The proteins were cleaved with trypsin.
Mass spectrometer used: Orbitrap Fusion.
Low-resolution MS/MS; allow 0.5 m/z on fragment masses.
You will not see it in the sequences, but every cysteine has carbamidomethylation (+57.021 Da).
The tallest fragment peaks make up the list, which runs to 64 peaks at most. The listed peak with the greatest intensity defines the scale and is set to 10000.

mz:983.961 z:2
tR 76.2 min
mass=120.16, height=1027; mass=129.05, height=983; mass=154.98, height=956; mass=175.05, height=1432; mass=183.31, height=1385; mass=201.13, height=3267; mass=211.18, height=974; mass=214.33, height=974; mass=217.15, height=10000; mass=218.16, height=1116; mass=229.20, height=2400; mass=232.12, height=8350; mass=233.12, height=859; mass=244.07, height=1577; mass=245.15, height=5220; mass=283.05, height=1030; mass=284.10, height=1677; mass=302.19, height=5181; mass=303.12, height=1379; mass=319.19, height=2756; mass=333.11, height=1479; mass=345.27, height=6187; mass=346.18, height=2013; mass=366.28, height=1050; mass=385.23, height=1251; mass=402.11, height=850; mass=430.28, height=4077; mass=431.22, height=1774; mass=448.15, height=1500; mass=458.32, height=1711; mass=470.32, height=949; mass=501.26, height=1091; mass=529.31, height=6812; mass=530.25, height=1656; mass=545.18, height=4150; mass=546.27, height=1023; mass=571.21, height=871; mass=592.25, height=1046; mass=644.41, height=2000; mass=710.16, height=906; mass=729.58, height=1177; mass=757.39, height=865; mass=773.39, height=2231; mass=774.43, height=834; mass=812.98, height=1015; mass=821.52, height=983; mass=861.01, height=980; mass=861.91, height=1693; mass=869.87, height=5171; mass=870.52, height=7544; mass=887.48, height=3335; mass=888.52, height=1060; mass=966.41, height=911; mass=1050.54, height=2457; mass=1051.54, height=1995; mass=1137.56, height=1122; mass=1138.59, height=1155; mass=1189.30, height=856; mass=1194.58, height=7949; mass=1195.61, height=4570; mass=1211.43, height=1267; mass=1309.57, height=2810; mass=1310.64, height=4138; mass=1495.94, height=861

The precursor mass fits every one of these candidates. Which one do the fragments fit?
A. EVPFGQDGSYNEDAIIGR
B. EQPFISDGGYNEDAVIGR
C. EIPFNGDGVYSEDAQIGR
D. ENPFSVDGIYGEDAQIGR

A (EVPFGQDGSYNEDAIIGR).

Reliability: almost certain, 99%
Explained peaks: 120.16 = imm. F | 175.05 = y1+ | 201.13 = a2+ | 211.18 = b2-H2O+ | 229.20 = b2+ | 232.12 = y2+ | 345.27 = y3+ | 458.32 = y4+ | 529.31 = y5+ | 530.25 = b5+ | 644.41 = y6+ | 773.39 = b7+ or y7+ | 821.52 = y15++ | 869.87 = y16++ | 887.48 = y8+ | 888.52 = y8+ isotope | 1050.54 = y9+ | 1051.54 = y9+ isotope | 1137.56 = y10+ | 1194.58 = y11+ | 1195.61 = y11+ isotope | 1309.57 = y12+